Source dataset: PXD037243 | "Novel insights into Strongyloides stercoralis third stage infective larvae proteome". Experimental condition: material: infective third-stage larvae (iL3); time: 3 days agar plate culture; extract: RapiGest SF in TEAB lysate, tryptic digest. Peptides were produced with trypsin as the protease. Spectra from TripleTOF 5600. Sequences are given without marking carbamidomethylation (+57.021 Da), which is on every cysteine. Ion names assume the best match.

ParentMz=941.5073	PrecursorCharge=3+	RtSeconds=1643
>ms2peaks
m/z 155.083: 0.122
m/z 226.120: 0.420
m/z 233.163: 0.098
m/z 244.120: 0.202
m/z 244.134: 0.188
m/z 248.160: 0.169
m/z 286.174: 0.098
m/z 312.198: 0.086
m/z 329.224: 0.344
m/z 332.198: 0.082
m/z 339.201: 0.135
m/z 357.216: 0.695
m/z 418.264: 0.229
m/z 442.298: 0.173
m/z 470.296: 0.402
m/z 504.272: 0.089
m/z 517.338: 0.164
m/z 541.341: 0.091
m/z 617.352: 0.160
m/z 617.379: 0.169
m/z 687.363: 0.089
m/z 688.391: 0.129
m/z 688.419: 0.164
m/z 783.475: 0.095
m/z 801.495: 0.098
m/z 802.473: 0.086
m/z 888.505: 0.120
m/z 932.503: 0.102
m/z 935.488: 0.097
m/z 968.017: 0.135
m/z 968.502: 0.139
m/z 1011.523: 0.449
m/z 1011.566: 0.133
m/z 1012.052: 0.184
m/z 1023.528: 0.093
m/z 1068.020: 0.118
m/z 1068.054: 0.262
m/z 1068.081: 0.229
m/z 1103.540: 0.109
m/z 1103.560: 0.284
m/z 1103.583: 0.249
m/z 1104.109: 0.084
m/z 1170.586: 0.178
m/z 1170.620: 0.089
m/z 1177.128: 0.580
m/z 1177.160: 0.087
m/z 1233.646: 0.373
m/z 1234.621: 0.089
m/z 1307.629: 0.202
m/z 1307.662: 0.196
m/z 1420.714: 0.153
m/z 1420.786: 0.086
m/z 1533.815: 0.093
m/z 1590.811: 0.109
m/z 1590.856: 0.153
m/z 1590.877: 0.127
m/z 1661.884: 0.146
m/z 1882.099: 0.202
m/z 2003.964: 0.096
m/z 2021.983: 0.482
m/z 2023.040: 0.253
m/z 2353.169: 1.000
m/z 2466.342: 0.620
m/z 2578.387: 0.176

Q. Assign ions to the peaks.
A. 248.160 y_2; 418.264 y_4; 517.338 y_5; 1023.528 y_9; 1170.586 y_10; 1307.629 y_11; 1420.714 y_12; 1533.815 y_13; 1590.811 y_14; 1661.884 y_15; 2021.983 y_18; 1011.523 y_18++; 1068.054 y_19++; 1103.560 y_20++; 2353.169 y_21; 1177.128 y_21++; 1233.646 y_22++; 357.216 b_4; 470.296 b_5; 688.391 b_7; 801.495 b_8; 888.505 b_9; 2003.964 y_18-H2O; 155.083 b_2-H2O; 226.120 b_3-H2O; 339.201 b_4-H2O; 783.475 b_8-H2O; 442.298 a_5; 935.488 prec-H2O+++; 286.174 TAI internal; 332.198 IFA internal

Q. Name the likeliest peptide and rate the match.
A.
  ATAIIFAISCLAGLLHFNYNDVGLTK, probability 0.99